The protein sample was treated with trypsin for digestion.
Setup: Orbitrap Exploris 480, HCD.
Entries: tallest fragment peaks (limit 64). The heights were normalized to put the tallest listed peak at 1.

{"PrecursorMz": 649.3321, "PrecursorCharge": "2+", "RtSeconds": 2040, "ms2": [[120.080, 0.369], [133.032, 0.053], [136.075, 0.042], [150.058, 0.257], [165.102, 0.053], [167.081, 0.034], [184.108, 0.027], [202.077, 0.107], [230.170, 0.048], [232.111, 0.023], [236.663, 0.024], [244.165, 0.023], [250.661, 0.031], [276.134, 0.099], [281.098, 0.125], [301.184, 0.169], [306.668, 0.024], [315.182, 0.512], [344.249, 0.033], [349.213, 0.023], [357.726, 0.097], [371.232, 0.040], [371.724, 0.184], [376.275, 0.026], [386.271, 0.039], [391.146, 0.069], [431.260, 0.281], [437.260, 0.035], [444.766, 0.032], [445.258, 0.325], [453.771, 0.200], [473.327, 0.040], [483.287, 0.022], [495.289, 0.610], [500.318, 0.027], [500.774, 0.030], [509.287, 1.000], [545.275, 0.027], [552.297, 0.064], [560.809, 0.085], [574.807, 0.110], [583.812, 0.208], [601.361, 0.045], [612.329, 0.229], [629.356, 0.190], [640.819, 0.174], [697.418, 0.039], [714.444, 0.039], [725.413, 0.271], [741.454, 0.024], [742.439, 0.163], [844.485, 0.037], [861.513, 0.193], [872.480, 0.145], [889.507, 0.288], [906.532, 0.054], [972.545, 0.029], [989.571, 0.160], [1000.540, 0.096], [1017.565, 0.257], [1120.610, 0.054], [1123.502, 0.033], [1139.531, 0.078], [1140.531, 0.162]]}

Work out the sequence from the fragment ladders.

The precursor's neutral mass is 1296.650 Da, given m/z 649.3321 and charge 2+.

b series, read from the N-terminus, starting from a proton (1.007):
b1 386.271: +385.264 = R with the terminal +229.16
b2 500.318: +114.047 = N
b3 629.356: +129.038 = E
b4 742.439: +113.083 = L/I
b5 889.507: +147.068 = F
b6 1017.565: +128.058 = Q
Last b ion to MH+ minus water: 262.08 = possibly D + F, or D + M(+15.99), or M + M

So far the sequence reads [TMT6plex]-RNELFQ(262.08 Da), with masses in place of the unread parts. Any L could be I.

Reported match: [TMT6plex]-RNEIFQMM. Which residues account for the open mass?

262.08 Da is MM, whose residues add up to 262.081.
Whole peptide: calculated 1296.652 Da, measured 1296.650.

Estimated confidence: firm
Fragment assignments: {"150.058": "y1 +M", "281.098": "y2 +M", "386.271": "b1 +[TMT6plex]-R", "500.318": "b2 +N", "629.356": "b3 +E", "742.439": "b4 +I", "371.724": "b4²⁺", "889.507": "b5 +F", "445.258": "b5²⁺", "1017.565": "b6 +Q", "509.287": "b6²⁺", "574.807": "b7²⁺ +M", "391.146": "y3-H2O", "483.287": "b2-NH3", "612.329": "b3-NH3", "725.413": "b4-NH3", "872.480": "b5-NH3", "1000.540": "b6-NH3", "500.774": "b6-NH3²⁺", "601.361": "a3", "714.444": "a4", "861.513": "a5", "989.571": "a6", "640.819": "p-NH3²⁺", "276.134": "internal FQ", "120.080": "immonium F", "230.170": "cleaved tag"}